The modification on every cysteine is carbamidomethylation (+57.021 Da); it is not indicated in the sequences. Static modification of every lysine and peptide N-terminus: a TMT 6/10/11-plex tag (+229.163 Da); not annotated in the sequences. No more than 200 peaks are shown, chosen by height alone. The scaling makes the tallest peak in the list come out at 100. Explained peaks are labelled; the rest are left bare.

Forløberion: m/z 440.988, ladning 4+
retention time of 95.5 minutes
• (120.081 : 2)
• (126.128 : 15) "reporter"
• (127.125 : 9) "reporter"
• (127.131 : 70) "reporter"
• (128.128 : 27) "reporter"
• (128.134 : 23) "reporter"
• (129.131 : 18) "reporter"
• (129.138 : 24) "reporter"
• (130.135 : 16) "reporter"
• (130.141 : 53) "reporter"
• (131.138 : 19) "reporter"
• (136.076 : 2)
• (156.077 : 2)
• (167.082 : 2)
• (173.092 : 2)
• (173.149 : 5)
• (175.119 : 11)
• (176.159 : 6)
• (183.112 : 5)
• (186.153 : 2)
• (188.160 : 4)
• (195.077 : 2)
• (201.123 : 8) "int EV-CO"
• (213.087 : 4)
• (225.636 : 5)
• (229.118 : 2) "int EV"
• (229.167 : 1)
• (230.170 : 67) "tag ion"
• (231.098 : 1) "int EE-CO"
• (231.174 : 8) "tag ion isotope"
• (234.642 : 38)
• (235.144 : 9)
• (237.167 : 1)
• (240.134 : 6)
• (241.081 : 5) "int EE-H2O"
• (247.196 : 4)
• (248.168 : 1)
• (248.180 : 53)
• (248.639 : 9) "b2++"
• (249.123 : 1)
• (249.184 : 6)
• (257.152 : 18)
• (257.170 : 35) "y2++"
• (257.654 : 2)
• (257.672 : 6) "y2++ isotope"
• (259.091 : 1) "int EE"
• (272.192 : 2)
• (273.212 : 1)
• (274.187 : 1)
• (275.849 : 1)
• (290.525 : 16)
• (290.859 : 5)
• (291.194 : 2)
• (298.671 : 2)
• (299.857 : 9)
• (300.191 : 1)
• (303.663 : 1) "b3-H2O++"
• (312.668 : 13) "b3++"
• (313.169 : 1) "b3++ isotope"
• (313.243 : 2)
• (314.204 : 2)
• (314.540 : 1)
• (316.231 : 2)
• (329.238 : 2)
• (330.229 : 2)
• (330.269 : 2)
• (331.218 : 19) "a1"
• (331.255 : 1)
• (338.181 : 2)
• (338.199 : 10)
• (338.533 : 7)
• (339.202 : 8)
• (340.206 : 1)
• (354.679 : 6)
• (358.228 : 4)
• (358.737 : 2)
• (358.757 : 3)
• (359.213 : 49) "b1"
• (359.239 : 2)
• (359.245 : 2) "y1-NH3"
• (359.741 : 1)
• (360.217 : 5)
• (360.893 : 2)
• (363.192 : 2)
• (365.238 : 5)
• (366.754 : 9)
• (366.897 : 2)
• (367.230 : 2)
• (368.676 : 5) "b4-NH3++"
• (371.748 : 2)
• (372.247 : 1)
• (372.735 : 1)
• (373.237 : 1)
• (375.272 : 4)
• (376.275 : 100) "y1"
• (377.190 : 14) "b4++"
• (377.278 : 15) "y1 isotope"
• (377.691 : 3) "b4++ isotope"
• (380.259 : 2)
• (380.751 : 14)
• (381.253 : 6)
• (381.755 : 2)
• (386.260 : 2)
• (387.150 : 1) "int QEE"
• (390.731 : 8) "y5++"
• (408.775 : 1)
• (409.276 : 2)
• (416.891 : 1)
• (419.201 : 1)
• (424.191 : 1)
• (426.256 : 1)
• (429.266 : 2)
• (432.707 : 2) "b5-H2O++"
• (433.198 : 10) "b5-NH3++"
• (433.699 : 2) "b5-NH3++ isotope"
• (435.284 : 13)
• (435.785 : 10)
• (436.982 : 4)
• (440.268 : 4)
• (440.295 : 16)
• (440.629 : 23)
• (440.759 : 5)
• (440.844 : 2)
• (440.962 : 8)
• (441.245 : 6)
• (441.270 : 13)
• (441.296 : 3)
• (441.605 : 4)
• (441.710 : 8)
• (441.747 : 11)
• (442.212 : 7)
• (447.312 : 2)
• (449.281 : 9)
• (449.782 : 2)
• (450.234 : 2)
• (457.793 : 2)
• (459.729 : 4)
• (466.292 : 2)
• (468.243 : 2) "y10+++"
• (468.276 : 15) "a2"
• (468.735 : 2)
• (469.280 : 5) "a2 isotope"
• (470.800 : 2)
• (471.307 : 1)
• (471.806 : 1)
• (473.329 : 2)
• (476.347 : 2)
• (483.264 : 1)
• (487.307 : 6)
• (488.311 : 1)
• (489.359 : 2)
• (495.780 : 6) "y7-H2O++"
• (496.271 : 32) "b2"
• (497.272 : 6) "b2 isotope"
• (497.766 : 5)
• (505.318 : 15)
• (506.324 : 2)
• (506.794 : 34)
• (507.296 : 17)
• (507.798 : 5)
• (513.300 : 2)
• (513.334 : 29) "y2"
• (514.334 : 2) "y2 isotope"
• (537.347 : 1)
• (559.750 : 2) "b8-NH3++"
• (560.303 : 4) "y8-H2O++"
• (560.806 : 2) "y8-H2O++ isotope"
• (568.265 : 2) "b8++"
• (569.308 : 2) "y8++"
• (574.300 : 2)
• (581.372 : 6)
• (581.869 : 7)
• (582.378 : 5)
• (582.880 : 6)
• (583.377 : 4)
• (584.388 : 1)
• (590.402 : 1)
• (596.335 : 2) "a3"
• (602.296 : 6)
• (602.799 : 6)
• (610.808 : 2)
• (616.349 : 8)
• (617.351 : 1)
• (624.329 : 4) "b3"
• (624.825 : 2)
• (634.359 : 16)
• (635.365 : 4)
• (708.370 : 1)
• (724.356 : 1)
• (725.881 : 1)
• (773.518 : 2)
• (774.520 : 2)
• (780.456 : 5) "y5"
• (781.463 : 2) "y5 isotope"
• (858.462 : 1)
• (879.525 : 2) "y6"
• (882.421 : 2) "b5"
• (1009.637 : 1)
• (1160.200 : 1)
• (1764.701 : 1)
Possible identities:
#1 EHQEEVD[Dehydrated]GLHK, 85%
Mods: dehydration on D7 | Elemental formula: C71[13C]8H123N19[15N]2O24 | Share of listed intensity explained: 52% | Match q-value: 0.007 | From protein: Keratin, type I cytoskeletal 20 (KRT20, P35900) | Residues: 207-217 | Species: Homo sapiens | Measured neutral mass: 1759.923 Da

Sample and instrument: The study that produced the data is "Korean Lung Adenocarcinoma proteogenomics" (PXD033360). Sample origin: Homo sapiens. Digestion was done with trypsin. For these measurements the instrument was Q Exactive and fragmentation was done by HCD.